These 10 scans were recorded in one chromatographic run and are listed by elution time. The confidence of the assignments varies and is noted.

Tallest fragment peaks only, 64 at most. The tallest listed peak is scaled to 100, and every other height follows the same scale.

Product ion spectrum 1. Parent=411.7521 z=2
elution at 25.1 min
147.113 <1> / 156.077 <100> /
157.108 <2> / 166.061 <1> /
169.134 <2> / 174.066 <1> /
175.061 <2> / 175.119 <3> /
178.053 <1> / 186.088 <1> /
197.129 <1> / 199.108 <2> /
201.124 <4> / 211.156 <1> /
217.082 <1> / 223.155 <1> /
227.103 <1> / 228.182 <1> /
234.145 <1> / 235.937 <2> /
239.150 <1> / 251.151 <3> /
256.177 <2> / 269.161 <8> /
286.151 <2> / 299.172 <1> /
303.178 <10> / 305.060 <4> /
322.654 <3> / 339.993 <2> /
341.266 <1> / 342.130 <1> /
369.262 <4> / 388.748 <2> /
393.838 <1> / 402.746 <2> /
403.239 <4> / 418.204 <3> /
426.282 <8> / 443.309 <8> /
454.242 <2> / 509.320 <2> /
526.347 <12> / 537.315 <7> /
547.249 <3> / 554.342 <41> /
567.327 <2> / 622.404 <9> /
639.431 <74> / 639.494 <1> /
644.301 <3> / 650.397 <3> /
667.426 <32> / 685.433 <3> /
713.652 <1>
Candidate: none found

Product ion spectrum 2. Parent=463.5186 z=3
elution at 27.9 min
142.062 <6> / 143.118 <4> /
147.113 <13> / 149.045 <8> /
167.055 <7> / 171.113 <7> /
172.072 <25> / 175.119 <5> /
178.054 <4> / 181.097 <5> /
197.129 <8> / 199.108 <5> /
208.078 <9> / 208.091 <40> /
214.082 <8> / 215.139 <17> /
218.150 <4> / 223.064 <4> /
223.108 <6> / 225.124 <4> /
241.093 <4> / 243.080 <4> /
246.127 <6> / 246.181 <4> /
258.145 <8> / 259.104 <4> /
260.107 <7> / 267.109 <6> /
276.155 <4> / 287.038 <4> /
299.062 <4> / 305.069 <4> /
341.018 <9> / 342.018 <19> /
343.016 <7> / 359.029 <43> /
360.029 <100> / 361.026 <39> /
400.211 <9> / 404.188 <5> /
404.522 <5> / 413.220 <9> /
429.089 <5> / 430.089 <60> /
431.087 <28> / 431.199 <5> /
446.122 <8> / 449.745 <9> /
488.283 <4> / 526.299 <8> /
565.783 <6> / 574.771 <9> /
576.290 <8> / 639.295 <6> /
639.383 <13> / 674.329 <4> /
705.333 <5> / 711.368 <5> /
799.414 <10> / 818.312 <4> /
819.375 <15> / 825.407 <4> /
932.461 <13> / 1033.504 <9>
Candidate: no reliable match

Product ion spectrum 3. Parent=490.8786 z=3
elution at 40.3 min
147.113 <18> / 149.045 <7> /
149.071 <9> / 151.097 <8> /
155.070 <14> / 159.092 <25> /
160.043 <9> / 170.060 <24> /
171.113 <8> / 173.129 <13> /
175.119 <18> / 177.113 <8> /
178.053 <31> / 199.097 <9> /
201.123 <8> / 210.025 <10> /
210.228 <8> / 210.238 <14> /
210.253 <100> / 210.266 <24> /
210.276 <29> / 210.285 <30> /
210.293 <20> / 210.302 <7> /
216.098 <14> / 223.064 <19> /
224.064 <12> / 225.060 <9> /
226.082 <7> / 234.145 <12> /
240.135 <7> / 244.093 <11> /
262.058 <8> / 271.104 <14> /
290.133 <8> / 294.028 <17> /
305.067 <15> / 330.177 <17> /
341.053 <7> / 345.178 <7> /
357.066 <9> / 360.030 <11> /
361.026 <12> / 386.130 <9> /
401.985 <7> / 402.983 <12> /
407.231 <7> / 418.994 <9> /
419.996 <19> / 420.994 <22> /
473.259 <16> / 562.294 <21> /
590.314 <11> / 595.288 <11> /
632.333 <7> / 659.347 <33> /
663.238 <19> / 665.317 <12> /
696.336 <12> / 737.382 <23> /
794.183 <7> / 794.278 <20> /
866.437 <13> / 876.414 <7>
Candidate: unidentified

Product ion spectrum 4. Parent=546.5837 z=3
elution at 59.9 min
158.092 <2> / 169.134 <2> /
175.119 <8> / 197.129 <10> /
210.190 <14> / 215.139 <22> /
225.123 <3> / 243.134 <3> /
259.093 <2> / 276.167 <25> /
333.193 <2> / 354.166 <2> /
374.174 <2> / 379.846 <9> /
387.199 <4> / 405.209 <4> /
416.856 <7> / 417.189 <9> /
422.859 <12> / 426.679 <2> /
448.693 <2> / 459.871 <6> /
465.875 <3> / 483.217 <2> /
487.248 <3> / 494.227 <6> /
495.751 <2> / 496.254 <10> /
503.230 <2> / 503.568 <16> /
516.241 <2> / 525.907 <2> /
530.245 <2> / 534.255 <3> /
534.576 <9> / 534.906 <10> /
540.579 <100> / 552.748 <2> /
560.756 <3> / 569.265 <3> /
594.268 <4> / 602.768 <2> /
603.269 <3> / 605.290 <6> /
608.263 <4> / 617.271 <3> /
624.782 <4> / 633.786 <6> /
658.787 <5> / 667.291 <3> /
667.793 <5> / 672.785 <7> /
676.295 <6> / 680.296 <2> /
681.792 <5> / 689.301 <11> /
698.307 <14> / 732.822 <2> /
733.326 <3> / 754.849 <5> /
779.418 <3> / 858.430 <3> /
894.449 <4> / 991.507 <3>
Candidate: unknown

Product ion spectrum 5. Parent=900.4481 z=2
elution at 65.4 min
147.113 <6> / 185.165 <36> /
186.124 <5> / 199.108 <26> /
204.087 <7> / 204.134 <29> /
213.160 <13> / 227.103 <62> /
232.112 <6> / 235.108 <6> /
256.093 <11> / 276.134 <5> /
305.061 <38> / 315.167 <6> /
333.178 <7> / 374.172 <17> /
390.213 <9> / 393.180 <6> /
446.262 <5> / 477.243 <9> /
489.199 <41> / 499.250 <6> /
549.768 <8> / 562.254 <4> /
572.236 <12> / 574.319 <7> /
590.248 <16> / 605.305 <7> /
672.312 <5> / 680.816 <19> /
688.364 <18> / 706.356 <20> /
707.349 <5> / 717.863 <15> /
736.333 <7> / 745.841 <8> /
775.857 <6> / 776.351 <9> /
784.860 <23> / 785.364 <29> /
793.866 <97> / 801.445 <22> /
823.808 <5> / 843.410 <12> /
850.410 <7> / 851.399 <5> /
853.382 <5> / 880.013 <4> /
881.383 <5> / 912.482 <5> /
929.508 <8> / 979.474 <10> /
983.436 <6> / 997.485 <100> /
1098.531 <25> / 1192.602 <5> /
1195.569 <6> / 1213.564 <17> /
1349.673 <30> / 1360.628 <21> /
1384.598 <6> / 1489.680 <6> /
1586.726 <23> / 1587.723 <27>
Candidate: unknown

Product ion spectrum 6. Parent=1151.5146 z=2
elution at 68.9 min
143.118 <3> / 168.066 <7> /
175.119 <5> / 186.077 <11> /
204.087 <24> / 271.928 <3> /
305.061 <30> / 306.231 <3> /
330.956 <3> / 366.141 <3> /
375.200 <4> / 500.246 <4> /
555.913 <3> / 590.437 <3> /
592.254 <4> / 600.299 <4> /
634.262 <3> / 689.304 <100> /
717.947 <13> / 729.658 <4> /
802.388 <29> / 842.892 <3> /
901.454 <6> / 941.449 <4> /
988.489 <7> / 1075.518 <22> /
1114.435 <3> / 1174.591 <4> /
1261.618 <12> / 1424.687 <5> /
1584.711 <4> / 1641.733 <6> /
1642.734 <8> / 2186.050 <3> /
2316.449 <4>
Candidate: unknown

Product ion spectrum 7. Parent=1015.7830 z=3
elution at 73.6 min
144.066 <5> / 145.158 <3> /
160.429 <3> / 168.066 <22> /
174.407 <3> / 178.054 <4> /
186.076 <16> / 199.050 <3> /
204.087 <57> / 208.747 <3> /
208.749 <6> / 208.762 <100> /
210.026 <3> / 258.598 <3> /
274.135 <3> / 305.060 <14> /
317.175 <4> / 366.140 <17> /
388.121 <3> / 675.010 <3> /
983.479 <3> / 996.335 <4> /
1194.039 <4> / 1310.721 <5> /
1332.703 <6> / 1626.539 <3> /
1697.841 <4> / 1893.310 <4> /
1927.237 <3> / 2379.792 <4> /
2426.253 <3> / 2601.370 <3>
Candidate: unidentified

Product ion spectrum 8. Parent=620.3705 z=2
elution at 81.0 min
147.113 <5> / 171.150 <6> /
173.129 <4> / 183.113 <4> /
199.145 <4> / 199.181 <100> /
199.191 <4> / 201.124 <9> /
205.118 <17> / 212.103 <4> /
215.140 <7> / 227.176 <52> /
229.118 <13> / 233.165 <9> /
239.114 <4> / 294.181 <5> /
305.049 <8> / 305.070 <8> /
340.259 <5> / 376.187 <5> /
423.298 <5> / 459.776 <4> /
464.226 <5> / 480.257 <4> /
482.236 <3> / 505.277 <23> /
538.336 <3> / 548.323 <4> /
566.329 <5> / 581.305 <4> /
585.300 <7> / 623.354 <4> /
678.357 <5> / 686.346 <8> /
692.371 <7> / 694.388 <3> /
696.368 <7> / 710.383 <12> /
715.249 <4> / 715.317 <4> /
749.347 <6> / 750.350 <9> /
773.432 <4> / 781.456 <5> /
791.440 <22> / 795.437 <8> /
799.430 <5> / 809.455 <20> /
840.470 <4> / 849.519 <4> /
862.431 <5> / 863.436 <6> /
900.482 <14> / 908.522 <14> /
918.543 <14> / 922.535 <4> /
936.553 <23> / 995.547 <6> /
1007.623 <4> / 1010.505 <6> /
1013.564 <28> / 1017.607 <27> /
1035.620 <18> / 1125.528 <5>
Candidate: unassigned

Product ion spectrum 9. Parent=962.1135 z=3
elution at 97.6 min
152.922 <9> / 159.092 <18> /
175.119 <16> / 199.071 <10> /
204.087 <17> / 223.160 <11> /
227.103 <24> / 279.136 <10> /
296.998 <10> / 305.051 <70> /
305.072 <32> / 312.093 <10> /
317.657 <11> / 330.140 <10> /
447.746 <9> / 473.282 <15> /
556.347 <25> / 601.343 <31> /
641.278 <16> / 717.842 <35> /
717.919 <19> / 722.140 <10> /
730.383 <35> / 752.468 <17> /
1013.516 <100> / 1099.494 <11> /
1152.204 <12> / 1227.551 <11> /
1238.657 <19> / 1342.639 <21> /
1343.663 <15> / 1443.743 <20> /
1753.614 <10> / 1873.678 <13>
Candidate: no peptide assigned

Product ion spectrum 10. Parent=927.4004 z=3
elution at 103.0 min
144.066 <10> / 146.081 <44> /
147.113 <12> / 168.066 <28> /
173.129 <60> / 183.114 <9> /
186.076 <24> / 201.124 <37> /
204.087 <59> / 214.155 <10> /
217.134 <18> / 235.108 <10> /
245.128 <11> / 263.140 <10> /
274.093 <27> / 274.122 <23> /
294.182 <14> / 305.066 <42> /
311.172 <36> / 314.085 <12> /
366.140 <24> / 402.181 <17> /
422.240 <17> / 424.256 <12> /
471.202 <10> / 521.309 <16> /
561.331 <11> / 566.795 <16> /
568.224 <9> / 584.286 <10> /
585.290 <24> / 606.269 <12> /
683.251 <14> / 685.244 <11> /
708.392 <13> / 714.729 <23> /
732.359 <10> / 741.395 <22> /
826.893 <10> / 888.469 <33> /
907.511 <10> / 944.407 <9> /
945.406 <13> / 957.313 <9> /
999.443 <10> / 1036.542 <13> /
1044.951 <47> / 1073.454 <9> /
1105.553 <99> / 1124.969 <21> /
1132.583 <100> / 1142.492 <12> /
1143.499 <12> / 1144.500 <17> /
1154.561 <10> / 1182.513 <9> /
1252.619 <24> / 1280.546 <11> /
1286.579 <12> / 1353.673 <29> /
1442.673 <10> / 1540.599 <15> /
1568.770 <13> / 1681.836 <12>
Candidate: unknown

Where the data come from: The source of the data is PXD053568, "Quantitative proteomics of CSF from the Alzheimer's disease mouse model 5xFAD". Organism: Mus musculus. Recorded for this sample: material: cerebrospinal fluid. The digest was prepared with trypsin. Fragment spectra were generated by HCD and measured on Q Exactive HF.